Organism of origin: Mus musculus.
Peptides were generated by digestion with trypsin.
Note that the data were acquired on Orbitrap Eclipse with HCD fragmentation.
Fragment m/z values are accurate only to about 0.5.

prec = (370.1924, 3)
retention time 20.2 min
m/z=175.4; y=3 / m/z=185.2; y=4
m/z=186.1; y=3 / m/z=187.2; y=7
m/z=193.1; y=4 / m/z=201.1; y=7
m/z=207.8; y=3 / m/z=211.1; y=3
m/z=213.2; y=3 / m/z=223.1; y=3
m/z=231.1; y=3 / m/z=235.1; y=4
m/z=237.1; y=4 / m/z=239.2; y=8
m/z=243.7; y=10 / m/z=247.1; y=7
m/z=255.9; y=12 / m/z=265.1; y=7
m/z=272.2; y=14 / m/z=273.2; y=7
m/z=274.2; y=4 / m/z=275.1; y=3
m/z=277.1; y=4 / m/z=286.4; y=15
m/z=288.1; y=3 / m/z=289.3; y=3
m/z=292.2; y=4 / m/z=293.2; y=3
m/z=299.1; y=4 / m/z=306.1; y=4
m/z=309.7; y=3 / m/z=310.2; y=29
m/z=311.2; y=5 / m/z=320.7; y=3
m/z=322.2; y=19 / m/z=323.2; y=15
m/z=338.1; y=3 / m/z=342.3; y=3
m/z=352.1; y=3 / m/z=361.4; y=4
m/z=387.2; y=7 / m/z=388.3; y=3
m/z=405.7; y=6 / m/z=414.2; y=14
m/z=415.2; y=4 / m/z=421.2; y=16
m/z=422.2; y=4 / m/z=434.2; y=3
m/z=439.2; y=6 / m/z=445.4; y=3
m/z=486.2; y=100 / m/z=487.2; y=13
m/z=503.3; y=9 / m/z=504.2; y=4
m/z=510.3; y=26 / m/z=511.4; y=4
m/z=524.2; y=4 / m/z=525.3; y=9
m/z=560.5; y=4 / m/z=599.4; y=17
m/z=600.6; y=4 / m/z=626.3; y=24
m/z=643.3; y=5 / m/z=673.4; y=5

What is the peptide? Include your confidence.
VRDDIAEYK (99%)

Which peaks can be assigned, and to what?
b4	486.2
y2	310.2
y4	510.3
b5	599.4
y3-H2O	421.2
b4 isotope	487.2
y4++	255.9
b4++	243.7
b2-NH3	239.2
y3	439.2
y4 isotope	511.4

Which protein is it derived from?
Bystin (Bysl, O54825), residues 257 to 265.